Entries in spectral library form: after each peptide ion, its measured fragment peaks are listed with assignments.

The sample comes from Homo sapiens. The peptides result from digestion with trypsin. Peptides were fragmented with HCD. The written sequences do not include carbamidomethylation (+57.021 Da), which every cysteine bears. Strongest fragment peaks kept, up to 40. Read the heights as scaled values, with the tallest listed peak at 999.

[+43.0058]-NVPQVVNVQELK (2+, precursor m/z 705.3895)
147.112[187] <y1>
158.056[480] <b1>
198.123[99] <int. PQ-CO>
212.103[474]
226.118[510] <int. PQ>
230.113[212]
257.123[116] <b2>
260.086[100]
294.155[144]
306.144[101]
325.186[215] <int. VPQ>
329.181[114]
377.181[156]
424.256[104] <int. VPQV>
433.238[111]
478.756[119]
562.670[112]
568.819[162] <y10-NH3²⁺>
577.333[999] <y10²⁺>
585.373[109]
586.374[137]
591.348[133]
683.382[97]
707.354[227]
730.409[279] <y6>
825.946[151]
829.478[414] <y7>
843.513[104]
844.518[116]
873.466[610]
928.544[570] <y8>
944.554[122]
945.568[122]
974.512[100]
1013.525[146]
1031.535[314]
1044.575[158]
1056.603[227] <y9>
1153.658[843] <y10>
1178.600[146]
Conf.: confident